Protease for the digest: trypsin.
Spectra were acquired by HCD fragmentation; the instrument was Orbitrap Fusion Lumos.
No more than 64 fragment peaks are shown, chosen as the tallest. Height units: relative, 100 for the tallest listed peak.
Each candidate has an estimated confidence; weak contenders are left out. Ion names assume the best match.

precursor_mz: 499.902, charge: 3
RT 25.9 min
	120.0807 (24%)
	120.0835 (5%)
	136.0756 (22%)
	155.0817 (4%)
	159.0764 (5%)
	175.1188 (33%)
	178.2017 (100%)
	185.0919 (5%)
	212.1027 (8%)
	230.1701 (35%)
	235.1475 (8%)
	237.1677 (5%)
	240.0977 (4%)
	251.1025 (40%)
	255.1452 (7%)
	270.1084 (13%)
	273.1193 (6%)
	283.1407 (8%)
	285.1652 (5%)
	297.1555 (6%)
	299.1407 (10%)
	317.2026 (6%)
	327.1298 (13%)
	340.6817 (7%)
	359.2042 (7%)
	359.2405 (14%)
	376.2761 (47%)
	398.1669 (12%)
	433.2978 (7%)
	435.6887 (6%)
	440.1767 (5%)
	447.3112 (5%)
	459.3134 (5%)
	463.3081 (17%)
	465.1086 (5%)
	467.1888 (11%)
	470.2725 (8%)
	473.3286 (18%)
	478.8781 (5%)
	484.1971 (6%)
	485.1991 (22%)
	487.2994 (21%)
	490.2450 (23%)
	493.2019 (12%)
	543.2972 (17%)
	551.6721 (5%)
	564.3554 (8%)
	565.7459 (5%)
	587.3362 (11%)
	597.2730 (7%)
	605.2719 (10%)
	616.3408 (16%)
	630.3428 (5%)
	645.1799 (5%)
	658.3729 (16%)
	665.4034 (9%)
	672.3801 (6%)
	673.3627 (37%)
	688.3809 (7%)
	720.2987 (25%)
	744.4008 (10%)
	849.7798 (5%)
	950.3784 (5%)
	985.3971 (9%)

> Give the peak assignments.
y6 at 673.3627 | y1 at 175.1188 | b5 at 485.1991 | y4 at 487.2994 | y5 at 616.3408 | y3 at 359.2405 | int PGD at 270.1084 | b3 at 327.1298 | b4 at 398.1669 | b5-H2O at 467.1888 | y7 at 744.4008 | int PNA at 283.1407 | y4-NH3 at 470.2725 | int NAS at 273.1193 | a2 at 185.0919

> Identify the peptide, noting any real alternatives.
DPNASPGDAGEQAIR
Confidence: firm, 99%

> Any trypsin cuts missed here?
None were missed.

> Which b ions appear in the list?
b3, b4 and b5.

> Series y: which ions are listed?
y1, y3, y4, y5, y6 and y7.

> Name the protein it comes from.
Vinculin (Vcl, Q64727), residues 286 to 300.